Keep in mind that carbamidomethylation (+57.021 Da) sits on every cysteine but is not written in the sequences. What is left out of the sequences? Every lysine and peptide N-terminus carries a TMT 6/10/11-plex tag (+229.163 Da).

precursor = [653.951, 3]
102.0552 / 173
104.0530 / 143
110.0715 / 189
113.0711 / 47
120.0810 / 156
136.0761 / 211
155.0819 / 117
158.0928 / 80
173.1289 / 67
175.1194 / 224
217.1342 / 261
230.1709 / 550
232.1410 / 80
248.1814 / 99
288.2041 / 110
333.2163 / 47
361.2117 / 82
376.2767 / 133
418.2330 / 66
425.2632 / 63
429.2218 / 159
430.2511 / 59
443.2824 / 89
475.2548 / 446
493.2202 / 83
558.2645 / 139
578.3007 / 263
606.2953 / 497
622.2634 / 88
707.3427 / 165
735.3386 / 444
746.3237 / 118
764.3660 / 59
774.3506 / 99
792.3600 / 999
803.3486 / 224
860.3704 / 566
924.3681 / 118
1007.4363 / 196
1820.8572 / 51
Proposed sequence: MGGMEGPFGGGMENM(ox)GR (prob. 98%)
PTMs: oxidation on M15
Intensity explained: 82%
Cleavages seen: 11 of 16
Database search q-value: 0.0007
Protein: Heterogeneous nuclear ribonucleoprotein M (HNRNPM, P52272)
Location: 346-362
Species: Homo sapiens
Assigned peaks:
102.0552 / 173 "imm. E"
104.0530 / 143 "imm. M"
110.0715 / 189 "unknown"
113.0711 / 47 "unknown"
120.0810 / 156 "imm. F"
136.0761 / 211 "unknown"
155.0819 / 117 "GP internal"
158.0928 / 80 "y1-NH3"
173.1289 / 67 "unknown"
175.1194 / 224 "y1"
217.1342 / 261 "unknown"
230.1709 / 550 "intact tag"
232.1410 / 80 "y2"
248.1814 / 99 "unknown"
288.2041 / 110 "unknown"
333.2163 / 47 "a1"
361.2117 / 82 "b1"
376.2767 / 133 "unknown"
418.2330 / 66 "b2"
425.2632 / 63 "unknown"
429.2218 / 159 "y4-CH4SO"
430.2511 / 59 "unknown"
443.2824 / 89 "unknown"
475.2548 / 446 "b3"
493.2202 / 83 "y4"
558.2645 / 139 "y5-CH4SO"
578.3007 / 263 "a4"
606.2953 / 497 "b4"
622.2634 / 88 "y5"
707.3427 / 165 "a5"
735.3386 / 444 "b5"
746.3237 / 118 "y7-CH4SO"
764.3660 / 59 "a6"
774.3506 / 99 "b6-H2O"
792.3600 / 999 "b6"
803.3486 / 224 "y8-CH4SO"
860.3704 / 566 "y9-CH4SO"
924.3681 / 118 "y9"
1007.4363 / 196 "y10-CH4SO"
1820.8572 / 51 "unknown"

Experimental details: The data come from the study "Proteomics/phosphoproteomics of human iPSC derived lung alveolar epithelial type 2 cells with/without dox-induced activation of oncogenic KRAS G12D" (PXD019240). The sample material stems from Homo sapiens. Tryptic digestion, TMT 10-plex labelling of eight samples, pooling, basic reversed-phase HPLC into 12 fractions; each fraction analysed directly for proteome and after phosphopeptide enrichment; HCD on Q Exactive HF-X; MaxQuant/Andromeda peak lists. Sample conditions: strain: iPSC line with NKX2-1 GFP and SFTPC tdTomato reporters; material: iPSC-derived alveolar epithelial type 2 cells; genotype: doxycycline-inducible KRAS G12D in AAVS1; extract: whole proteome; tmt mix: doxycycline vs vehicle. Digested with trypsin. Data acquired on Q Exactive HF-X. The peak lists were processed by MaxQuant, which moves fragments of known charge to their 1+ m/z.